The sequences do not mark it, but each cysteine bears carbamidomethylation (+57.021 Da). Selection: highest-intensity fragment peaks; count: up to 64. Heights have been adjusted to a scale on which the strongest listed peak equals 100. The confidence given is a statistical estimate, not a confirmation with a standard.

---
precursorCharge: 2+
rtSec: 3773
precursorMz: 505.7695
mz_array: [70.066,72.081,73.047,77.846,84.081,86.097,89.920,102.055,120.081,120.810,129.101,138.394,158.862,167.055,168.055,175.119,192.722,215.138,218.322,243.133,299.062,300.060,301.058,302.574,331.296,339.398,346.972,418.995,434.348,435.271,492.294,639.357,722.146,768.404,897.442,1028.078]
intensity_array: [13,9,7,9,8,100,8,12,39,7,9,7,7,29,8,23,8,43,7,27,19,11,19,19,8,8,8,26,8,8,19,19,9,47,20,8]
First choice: LEEFGFLR
Confidence: 99%
Modifications: none | Calculated mass: 1009.5233 Da | Error: +1.2 ppm | Matched intensity: 56% | Backbone bonds with an ion: 6 of 7 | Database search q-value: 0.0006 | Taxon: Aspergillus brasiliensis | Neutral mass: 1009.524 Da
Peak assignments: {"86.097": "imm. L/I", "102.055": "imm. E", "120.081": "imm. F", "175.119": "y1", "215.138": "a2", "243.133": "b2", "435.271": "y3", "492.294": "y4", "639.357": "y5", "768.404": "y6", "897.442": "y7"}

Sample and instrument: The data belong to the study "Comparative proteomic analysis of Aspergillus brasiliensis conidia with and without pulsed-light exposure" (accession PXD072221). The sample analysed here came from Aspergillus brasiliensis CBS 101740. Experimental condition: strain: CBS 101740; material: conidia; treatment: pulsed light; dose: 1.24 J/cm2. The sample was digested using trypsin. Acquired on Q Exactive HF.